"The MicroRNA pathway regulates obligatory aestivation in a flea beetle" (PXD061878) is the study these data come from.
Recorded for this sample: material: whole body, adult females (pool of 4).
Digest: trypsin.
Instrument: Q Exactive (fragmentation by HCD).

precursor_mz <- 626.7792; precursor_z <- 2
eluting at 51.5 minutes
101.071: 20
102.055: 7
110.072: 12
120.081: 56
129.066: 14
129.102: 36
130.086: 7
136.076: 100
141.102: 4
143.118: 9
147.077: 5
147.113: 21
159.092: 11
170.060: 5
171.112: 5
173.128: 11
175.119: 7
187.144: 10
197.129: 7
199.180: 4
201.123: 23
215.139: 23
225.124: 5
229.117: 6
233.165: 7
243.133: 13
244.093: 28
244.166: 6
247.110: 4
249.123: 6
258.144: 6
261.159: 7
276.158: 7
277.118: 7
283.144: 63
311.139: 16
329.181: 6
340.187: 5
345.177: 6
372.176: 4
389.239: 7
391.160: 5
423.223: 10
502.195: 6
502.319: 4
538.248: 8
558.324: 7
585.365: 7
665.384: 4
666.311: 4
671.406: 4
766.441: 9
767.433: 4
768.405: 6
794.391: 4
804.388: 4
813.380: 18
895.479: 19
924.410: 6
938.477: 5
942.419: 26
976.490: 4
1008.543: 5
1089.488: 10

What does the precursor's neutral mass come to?
A neutral mass of 1251.544 Da follows from (m/z − 1.00728) × 2.

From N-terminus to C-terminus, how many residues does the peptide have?
Length: 9 residues.

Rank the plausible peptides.
YFEFQDFEK
ID confidence: 0.99

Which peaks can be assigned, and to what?
- 136.076: Imm-Y
- 283.144: a2
- 120.081: Imm-F
- 129.102: y1-H2O
- 244.093: internal-QD
- 942.419: y7
- 147.113: y1
- 101.071: Imm-Q
- 813.380: y6
- 311.139: b2
- 423.223: y3
- 1089.488: y8
- 538.248: y4
- 130.086: y1-NH3
- 102.055: Imm-E
- 276.158: y2
- 277.118: internal-FE
- 924.410: y7-H2O
- 249.123: internal-FE-CO
- 258.144: y2-H2O
- 391.160: internal-FQD
- 666.311: y5

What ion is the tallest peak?
The ion at m/z 136.076 is Imm-Y, corresponding to the immonium ion of tyrosine.

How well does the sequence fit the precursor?
By calculation the m/z is 626.7797, which means an error of -0.8 ppm.